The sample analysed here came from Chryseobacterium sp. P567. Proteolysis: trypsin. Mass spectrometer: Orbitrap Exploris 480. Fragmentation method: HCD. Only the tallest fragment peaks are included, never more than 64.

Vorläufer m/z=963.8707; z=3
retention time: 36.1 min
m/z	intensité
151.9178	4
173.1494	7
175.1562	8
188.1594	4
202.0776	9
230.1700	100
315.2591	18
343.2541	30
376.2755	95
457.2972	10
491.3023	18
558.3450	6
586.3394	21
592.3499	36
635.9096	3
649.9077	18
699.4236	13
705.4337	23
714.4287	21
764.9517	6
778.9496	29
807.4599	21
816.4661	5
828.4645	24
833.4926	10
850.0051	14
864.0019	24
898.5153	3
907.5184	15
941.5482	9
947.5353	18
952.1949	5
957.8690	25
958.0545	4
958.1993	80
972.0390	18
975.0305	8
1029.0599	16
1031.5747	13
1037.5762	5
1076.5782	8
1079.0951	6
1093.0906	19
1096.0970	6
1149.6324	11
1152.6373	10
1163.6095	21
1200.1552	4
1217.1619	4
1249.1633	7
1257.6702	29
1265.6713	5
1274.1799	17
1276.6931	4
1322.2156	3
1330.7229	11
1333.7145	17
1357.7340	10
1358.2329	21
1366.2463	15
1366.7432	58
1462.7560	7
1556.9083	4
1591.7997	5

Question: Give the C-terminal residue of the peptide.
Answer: Lysine (K).

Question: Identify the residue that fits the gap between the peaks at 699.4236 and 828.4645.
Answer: That is a gap of 129.0409, so it matches glutamate (E) (residue mass 129.0426).

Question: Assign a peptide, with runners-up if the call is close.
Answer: [TMT6plex]-INELELK[TMT6plex]EEGLSENQLTDK[TMT6plex] (prob. 0.99)

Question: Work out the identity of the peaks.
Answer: 376.2755 (y1), 491.3023 (y2), 592.3499 (y3), 705.4337 (y4), 833.4926 (y5), 947.5353 (y6), 1076.5782 (y7), 1163.6095 (y8), 1276.6931 (y9), 1333.7145 (y10), 1462.7560 (y11), 1591.7997 (y12), 975.0305 (y13++), 1031.5747 (y14++), 1096.0970 (y15++), 1152.6373 (y16++), 1217.1619 (y17++), 1274.1799 (y18++), 343.2541 (b1), 457.2972 (b2), 586.3394 (b3), 699.4236 (b4), 828.4645 (b5), 941.5482 (b6), 649.9077 (b7++), 714.4287 (b8++), 778.9496 (b9++), 807.4599 (b10++), 864.0019 (b11++), 907.5184 (b12++), 972.0390 (b13++), 1029.0599 (b14++), 1093.0906 (b15++), 1149.6324 (b16++), 1200.1552 (b17++), 1257.6702 (b18++), 816.4661 (y5-NH3), 1265.6713 (y18-NH3++), 898.5153 (b12-H2O++), 1249.1633 (b18-NH3++), 315.2591 (a1), 558.3450 (a3), 957.8690 (precursor-H2O+++), 958.1993 (precursor-NH3+++), 230.1700 (whole tag)